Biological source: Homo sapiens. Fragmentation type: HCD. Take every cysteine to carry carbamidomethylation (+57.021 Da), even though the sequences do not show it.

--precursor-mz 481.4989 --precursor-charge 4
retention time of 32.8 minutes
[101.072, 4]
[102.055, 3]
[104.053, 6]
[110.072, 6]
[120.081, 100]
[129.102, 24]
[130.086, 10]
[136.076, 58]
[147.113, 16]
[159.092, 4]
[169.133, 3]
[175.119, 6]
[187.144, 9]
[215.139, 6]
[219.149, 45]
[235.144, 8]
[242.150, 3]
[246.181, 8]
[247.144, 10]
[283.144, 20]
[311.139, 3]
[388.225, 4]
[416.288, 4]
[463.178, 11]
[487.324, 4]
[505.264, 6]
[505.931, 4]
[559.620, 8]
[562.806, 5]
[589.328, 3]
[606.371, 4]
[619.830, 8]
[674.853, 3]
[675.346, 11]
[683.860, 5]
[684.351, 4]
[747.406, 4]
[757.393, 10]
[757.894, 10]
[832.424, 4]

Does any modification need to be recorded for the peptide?
The answer is no.

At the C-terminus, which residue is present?
K = lysine.

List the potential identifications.
FVYFQNHDAADKAAVVK
Reliability: very strong

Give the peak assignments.
  101.072 imm(Q)
  110.072 imm(H)
  120.081 imm(F)
  129.102 y1-H2O+
  130.086 y1-NH3+
  136.076 imm(Y)
  147.113 y1+
  219.149 a2+
  242.150 int. AAV
  246.181 y2+
  247.144 b2+
  283.144 int. YF-CO
  311.139 int. YF
  416.288 y4+
  487.324 y5+
  505.264 y14+++
  559.620 y15+++
  562.806 y11++
  619.830 y12++
  674.853 y13-H2O++
  675.346 y13-NH3++
  683.860 y13++
  757.393 y14++
  757.894 y14++ M+1

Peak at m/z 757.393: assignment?
Ion: y14++. m/z: 757.393. Corresponds to the last 14 residues (FQNHDAADKAAVVK), charge 2+.

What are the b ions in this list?
b2.